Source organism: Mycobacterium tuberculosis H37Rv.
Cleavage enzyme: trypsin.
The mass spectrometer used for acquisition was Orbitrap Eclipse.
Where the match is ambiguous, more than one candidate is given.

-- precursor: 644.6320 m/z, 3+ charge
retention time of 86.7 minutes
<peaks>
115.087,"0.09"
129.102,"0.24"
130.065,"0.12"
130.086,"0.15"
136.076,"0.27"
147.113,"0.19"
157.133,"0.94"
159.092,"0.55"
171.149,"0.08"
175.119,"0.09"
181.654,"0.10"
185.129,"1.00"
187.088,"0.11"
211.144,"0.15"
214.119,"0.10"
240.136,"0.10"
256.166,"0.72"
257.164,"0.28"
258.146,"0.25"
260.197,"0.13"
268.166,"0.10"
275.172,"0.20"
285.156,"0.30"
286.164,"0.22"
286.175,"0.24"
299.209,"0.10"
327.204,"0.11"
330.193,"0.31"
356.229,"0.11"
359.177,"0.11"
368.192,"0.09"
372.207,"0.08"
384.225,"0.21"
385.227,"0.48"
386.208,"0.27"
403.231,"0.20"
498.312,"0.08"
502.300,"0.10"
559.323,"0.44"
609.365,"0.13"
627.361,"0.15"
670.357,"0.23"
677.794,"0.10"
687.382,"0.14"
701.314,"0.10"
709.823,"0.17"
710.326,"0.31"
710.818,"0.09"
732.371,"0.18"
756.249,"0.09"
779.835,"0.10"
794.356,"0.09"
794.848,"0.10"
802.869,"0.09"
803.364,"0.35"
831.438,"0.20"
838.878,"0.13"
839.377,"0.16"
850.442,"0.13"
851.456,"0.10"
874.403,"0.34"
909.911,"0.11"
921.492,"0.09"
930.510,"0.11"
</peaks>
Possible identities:
#1 LAAAWGGSGSEAYQGVQQK, carrying an aluminium ion in place of three protons (+23.958 Da) at an undetermined site (0.90)
Protein's organism: Mycobacterium tuberculosis | Precursor neutral mass: 1930.874 Da
Annotation:
  147.113 y1
  275.172 y2
  403.231 y3
  502.300 y4
  559.323 y5
  687.382 y6
  850.442 y7
  921.492 y8
  838.878 y16²⁺
  909.911 y18²⁺
  185.129 b2
  256.166 b3
  327.204 b4
  129.102 y1-H2O
  130.086 y1-NH3
  257.164 y2-H2O
  258.146 y2-NH3
  386.208 y3-NH3
  670.357 y6-NH3
  701.314 y14-H2O²⁺
  157.133 a2
  299.209 a4
  214.119 internal AAA
  285.156 internal QGV
  136.076 immonium Y
  159.092 immonium W
  839.377 y16²⁺+i